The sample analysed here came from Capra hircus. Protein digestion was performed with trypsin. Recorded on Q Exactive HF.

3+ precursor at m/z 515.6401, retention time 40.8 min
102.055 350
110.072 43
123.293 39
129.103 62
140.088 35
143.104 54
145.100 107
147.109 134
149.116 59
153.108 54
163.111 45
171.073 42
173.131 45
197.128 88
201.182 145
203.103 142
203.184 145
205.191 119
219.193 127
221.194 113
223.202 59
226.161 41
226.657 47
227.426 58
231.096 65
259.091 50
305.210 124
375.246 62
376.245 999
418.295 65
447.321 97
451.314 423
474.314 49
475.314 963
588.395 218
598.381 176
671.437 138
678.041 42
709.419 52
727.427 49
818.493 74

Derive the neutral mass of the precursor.
Result 1543.898 Da; calc: (m/z − 1.00728) × 3.

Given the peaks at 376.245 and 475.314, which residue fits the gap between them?
Taking the difference yields 99.069, in agreement with valine (V), residue mass 99.068.

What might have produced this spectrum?
[+304.2054]-AVITEEFK[+304.2054]
Probability correct: 0.99

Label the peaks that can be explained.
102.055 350 Imm-E
110.072 43 unknown
123.293 39 unknown
129.103 62 unknown
140.088 35 unknown
143.104 54 unknown
145.100 107 unknown
147.109 134 unknown
149.116 59 unknown
153.108 54 unknown
163.111 45 unknown
171.073 42 unknown
173.131 45 unknown
197.128 88 unknown
201.182 145 unknown
203.103 142 TE-CO internal
203.184 145 unknown
205.191 119 unknown
219.193 127 unknown
221.194 113 unknown
223.202 59 unknown
226.161 41 y1++
226.657 47 unknown
227.426 58 unknown
231.096 65 TE internal
259.091 50 EE internal
305.210 124 intact tag
375.246 62 unknown
376.245 999 b1+
418.295 65 unknown
447.321 97 a2+
451.314 423 y1+
474.314 49 unknown
475.314 963 b2+
588.395 218 b3+
598.381 176 y2+
671.437 138 b4-H2O+
678.041 42 unknown
709.419 52 y3-H2O+
727.427 49 y3+
818.493 74 b5+

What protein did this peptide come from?
K Homology domain-containing protein (A0A8C2SK03), residues 63 to 70 (shared; other genes: 2).

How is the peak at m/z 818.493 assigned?
m/z 818.493 = b5+; the first 5 residues (AVITE), charge 1+.

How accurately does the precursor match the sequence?
Against the calculated m/z of 515.6430, the error is -5.6 ppm.

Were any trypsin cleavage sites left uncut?
No.